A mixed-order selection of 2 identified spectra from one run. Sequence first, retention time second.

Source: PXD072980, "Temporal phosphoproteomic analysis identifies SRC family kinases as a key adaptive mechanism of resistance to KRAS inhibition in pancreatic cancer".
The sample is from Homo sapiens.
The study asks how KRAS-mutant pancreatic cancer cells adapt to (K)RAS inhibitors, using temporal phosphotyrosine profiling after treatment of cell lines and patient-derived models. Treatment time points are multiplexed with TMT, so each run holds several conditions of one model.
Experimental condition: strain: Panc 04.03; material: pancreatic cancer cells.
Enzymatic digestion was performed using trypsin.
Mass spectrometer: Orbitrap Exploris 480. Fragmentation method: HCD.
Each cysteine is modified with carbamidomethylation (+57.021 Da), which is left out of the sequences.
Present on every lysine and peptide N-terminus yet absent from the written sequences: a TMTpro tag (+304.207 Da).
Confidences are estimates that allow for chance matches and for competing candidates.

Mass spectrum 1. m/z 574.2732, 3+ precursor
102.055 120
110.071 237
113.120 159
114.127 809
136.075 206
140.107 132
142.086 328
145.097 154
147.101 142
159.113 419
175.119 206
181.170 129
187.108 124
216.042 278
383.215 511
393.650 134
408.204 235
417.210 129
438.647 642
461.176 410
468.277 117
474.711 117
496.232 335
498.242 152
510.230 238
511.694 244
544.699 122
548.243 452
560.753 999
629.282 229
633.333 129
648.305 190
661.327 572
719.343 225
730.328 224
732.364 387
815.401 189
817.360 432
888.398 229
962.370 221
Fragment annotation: y1 = 175.119, y3 = 383.215, y4 = 498.242, y5 = 629.282, y6 = 730.328, y7 = 817.360, y8 = 888.398, b1 = 548.243, b2 = 661.327, b3 = 732.364, b4-H2O = 815.401, a2 = 633.333, H immonium = 110.071, Y immonium = 136.075, Y(ph) immonium = 216.042
Proposed peptide: Y(ph)LATASTMDHAR
Estimated confidence: very high
Recorded at 46.0 min

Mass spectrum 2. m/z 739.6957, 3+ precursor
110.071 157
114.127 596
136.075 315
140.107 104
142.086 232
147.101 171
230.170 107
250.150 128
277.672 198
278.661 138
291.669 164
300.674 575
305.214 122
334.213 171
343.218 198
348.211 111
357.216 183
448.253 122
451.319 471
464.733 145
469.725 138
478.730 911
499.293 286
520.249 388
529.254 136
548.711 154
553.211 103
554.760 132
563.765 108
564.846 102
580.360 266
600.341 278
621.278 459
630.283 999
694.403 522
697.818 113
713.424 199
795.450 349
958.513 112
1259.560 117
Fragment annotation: y1 = 451.319, y2 = 580.360, y3 = 694.403, y4 = 795.450, y5 = 958.513, b2 = 499.293, b2++ = 250.150, b3 = 600.341, b3++ = 300.674, b4 = 713.424, b4++ = 357.216, b5++ = 478.730, b6++ = 529.254, b8 = 1259.560, b8++ = 630.283, b3-H2O++ = 291.669, b4-H2O++ = 348.211, b5-H2O++ = 469.725, b6-H2O++ = 520.249, b7-H2O++ = 563.765, b8-H2O++ = 621.278, H immonium = 110.071, Y immonium = 136.075, intact tag = 305.214
Proposed peptide: GHTLY(ph)TSDYTNEK
Estimated confidence: very high
Recorded at 50.5 min